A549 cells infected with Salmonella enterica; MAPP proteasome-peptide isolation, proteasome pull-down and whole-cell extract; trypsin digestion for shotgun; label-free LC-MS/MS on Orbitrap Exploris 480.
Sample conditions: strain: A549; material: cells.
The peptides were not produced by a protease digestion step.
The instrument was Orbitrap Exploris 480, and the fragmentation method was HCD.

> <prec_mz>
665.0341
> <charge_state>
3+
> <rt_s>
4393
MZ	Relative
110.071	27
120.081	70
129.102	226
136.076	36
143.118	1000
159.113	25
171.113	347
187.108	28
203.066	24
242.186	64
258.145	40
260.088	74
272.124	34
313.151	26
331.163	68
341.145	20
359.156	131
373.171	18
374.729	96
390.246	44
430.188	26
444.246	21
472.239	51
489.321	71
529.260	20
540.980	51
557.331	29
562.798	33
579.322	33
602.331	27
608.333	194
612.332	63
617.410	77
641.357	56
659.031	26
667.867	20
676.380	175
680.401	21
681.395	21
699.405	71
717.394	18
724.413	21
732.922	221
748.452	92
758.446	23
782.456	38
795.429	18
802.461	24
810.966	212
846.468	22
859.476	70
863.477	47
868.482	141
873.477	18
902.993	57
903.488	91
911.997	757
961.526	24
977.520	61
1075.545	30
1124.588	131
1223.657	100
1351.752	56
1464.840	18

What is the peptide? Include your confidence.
{"AVSDGVIKVFNDMKVRKS": 0.99}

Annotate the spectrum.
120.081 [Imm-F], 143.118 [a2], 159.113 [internal-VS-CO], 171.113 [b2], 187.108 [internal-VS], 203.066 [internal-SD], 242.186 [internal-IK], 258.145 [b3], 260.088 [internal-SDG], 272.124 [internal-DGV], 359.156 [internal-VSDG], 373.171 [b4], 374.729 [y6^2], 390.246 [y3], 529.260 [b6], 562.798 [y9^2], 579.322 [y15^3], 608.333 [y16^3], 612.332 [y10^2], 617.410 [y5], 641.357 [y17^3], 659.031 [p-H2O^3], 667.867 [y11-NH3^2], 676.380 [y11^2], 724.413 [y12-NH3^2], 732.922 [y12^2], 748.452 [y6], 782.456 [y13^2], 802.461 [y14-NH3^2], 810.966 [y14^2], 859.476 [y15-H2O^2], 863.477 [y7], 868.482 [y15^2], 902.993 [y16-H2O^2], 903.488 [y16-NH3^2], 911.997 [y16^2], 961.526 [y17^2], 977.520 [y8], 1124.588 [y9], 1223.657 [y10], 1351.752 [y11], 1464.840 [y12]